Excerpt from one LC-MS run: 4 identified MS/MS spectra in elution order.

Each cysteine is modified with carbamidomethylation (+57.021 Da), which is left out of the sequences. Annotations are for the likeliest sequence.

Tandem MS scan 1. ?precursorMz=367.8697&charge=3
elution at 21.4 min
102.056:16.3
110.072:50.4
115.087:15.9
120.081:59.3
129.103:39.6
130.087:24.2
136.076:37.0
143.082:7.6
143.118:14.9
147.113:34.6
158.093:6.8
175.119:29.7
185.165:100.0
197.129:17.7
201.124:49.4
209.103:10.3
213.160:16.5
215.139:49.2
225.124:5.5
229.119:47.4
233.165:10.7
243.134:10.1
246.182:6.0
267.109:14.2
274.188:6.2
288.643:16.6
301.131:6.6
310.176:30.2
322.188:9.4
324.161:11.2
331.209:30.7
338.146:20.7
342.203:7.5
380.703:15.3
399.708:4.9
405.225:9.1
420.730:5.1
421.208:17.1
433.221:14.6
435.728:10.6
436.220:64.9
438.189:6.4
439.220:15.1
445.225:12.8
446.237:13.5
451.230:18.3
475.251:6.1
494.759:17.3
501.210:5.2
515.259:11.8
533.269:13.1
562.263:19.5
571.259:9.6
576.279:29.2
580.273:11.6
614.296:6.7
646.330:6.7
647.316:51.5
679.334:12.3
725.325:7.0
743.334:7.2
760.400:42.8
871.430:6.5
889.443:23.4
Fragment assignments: 147.113 y1, 310.176 y2, 439.220 y3, 576.279 y4, 288.643 y4(2+), 647.316 y5, 324.161 y5(2+), 760.400 y6, 380.703 y6(2+), 889.443 y7, 445.225 y7(2+), 494.759 y8(2+), 213.160 b2, 342.203 b3, 129.103 y1-H2O, 130.087 y1-NH3, 421.208 y3-H2O, 871.430 y7-H2O, 436.220 y7-H2O(2+), 185.165 a2, 201.124 internal VE-CO, 209.103 internal AH, 215.139 internal EL-CO, 225.124 internal EL-H2O, 229.119 internal VE, 243.134 internal EL, 267.109 internal HQ[Deamidated], 322.188 internal LAH, 338.146 internal AHQ[Deamidated], 451.230 internal ELAH, 501.210 internal AHQ[Deamidated]Y, 102.056 Imm-E, 110.072 Imm-H, 136.076 Imm-Y
Match: LVELAHQ[Deamidated]YK - very strong, 99%
Mods: deamidation on Q7; Bonds covered: 8 of 8; Protein: Apolipoprotein B-100 (APOB, P04114); Organism: Homo sapiens

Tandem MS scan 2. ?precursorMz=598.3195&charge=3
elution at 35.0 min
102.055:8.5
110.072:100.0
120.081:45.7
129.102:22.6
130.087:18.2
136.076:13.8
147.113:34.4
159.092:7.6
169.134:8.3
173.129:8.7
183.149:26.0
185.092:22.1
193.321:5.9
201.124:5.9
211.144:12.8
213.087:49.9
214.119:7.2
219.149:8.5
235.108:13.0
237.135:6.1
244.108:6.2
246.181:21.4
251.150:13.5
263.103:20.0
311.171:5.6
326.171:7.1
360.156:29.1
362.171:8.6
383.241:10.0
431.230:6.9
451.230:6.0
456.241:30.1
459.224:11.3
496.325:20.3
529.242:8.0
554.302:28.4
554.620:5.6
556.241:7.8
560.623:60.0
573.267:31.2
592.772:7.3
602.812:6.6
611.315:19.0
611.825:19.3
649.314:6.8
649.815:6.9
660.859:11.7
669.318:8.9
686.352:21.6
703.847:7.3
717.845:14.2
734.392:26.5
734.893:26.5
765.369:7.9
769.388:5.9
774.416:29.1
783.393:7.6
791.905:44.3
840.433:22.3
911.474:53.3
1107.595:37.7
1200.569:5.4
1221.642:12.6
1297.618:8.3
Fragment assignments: 147.113 y1, 246.181 y2, 383.241 y3, 496.325 y4, 774.416 y6, 911.474 y7, 456.241 y7(2+), 1107.595 y9, 554.302 y9(2+), 1221.642 y10, 660.859 y11(2+), 734.392 y12(2+), 791.905 y13(2+), 840.433 y14(2+), 560.623 y14(3+), 211.144 b2, 326.171 b3, 686.352 b6, 1297.618 b11, 649.314 b11(2+), 129.102 y1-H2O, 130.087 y1-NH3, 602.812 y10-NH3(2+), 183.149 a2, 185.092 internal PD-CO, 213.087 internal PD, 214.119 internal VN, 235.108 internal DF-CO, 237.135 internal VH, 251.150 internal LH, 263.103 internal DF, 311.171 internal VNP, 360.156 internal PDF, 362.171 internal DFV, 459.224 internal PDFV, 529.242 internal HYDL, 573.267 internal PDFVN, 110.072 Imm-H, 120.081 Imm-F, 136.076 Imm-Y, 649.815 b11(2+) iso1, 734.893 y12(2+) iso1
Match: LPDFVNPVHYDLHVK - very strong, 99%
Mods: none; Bonds covered: 12 of 14; Protein: Glutamyl aminopeptidase (ENPEP, Q07075); Organism: Homo sapiens

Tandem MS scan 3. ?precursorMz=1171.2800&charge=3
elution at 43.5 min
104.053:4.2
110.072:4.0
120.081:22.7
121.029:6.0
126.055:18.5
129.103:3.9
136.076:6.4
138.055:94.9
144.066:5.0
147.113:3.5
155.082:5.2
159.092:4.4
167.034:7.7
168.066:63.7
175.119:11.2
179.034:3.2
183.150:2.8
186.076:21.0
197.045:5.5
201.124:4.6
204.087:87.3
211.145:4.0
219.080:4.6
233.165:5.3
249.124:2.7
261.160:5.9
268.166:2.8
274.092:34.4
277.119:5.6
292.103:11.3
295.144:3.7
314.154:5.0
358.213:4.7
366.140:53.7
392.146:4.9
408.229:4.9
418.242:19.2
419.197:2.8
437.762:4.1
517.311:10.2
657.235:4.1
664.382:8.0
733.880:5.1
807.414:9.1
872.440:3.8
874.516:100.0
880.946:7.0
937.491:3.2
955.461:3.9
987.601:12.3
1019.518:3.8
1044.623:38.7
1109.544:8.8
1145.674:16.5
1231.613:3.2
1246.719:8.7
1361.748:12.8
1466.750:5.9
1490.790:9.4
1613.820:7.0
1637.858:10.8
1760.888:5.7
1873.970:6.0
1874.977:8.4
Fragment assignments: 175.119 y1, 418.242 y4, 517.311 y5, 664.382 y6, 874.516 y8, 437.762 y8(2+), 987.601 y9, 1044.623 y10, 1145.674 y11, 1246.719 y12, 1361.748 y13, 1490.790 y14, 1637.858 y15, 219.080 b2, 419.197 b4, 1109.544 b10, 1466.750 b13, 733.880 b13(2+), 1613.820 b14, 807.414 b14(2+), 1760.888 b15, 880.946 b15(2+), 1873.970 b16, 937.491 b16(2+), 314.154 b3-H2O, 872.440 b15-NH3(2+), 183.150 internal LP-CO, 201.124 internal SL, 211.145 internal LP, 233.165 internal FL-CO, 249.124 internal FE-CO, 261.160 internal FL, 268.166 internal GLP, 277.119 internal FE, 295.144 internal FF, 358.213 internal PFL, 392.146 internal FED, 408.229 internal FLF, 104.053 Imm-M, 120.081 Imm-F, 1874.977 b16 iso1
Match: MSLSSFSVNRPFLFFIFEDTTGLPLFVGSVR picked at isotope +1 - strong, 90%
Mods: none; Bonds covered: 18 of 30; Protein: Alpha-2-antiplasmin (SERPINF2, P08697); Organism: Homo sapiens

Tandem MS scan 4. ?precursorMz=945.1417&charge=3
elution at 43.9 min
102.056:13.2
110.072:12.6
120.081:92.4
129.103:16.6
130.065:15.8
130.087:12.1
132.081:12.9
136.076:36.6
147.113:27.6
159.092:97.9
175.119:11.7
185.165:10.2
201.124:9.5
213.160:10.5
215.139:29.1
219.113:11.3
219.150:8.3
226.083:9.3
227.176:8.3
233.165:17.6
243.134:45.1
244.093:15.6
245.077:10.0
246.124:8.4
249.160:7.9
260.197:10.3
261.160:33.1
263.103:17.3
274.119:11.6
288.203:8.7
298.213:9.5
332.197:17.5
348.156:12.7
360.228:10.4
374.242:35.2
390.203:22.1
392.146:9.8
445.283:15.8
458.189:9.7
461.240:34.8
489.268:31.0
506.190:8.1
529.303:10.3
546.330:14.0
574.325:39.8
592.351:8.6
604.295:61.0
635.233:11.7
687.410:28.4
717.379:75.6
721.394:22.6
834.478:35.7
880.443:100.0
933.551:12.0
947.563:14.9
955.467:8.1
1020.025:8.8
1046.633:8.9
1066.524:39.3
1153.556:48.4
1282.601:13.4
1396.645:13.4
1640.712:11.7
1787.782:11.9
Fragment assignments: 147.113 y1, 260.197 y2, 374.242 y3, 489.268 y4, 604.295 y5, 717.379 y6, 880.443 y7, 1066.524 y8, 1153.556 y9, 1282.601 y10, 1396.645 y11, 1640.712 y13, 1787.782 y14, 243.134 b2, 390.203 b3, 461.240 b4, 574.325 b5, 687.410 b6, 834.478 b7, 947.563 b8, 1046.633 b9, 129.103 y1-H2O, 130.087 y1-NH3, 215.139 a2, 546.330 a5, 185.165 internal LV-CO, 213.160 internal LV, 219.113 internal FA, 226.083 internal EN-H2O, 227.176 internal LL, 233.165 internal LF-CO, 244.093 internal EN, 245.077 internal DE, 246.124 internal SW-CO, 261.160 internal LF, 263.103 internal FD, 274.119 internal SW, 298.213 internal ALL, 332.197 internal FAL, 348.156 internal EFA, 360.228 internal FLV, 392.146 internal FDE, 445.283 internal FALL, 458.189 internal LDDN, 506.190 internal FDEN, 102.056 Imm-E, 120.081 Imm-F, 136.076 Imm-Y, 159.092 Imm-W
Match: LEFALLFLVFDENESWYLDDNIK - very strong, 99%
Mods: none; Bonds covered: 20 of 22; Protein: Ceruloplasmin (CP, P00450); Organism: Homo sapiens

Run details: The origin of the sample is Homo sapiens. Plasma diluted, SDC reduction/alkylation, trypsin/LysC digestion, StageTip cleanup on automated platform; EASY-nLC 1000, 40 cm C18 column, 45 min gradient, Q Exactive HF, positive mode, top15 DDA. Recorded for this sample: material: blood plasma. The digestion used trypsin. The peptide ions were fragmented by HCD.